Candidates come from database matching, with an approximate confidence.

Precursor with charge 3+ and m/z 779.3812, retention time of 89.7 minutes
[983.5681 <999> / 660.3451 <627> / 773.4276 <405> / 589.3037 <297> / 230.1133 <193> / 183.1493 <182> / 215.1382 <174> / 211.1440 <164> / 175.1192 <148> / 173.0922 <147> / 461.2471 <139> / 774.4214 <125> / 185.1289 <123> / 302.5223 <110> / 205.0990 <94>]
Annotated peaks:
983.5681  y(10)
660.3451  y(7)
773.4276  y(8)
589.3037  y(6)
230.1133  int. TGA
183.1493  int. PL-CO
211.1440  int. PL
175.1192  y(1)
173.0922  b(2)
461.2471  y(5)
185.1289  int. IA
205.0990  int. FG
Putative IDs: {"TAFGFAPTYSM[+15.9949]YPLIAQGTGAR": "very likely, 90%"}
Mods: oxidation on M11; Elemental formula: C107H158N26O31S; Calculated mass: 2335.1307 Da; Intensity explained: 90%; Bond coverage: 7 of 21; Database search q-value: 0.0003; Precursor neutral mass: 2335.122 Da; Order not fixed by the main ion series: T1-A2, F3-Y12, P13-L14, G18-A21

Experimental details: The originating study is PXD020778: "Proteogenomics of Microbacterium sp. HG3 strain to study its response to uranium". The origin of the sample is Microbacterium sp. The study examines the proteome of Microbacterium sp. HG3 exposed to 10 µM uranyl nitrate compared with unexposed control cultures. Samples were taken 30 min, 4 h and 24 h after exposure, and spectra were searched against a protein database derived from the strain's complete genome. Experimental condition: strain: HG3. Protease: trypsin. The measurements were made on Q Exactive HF.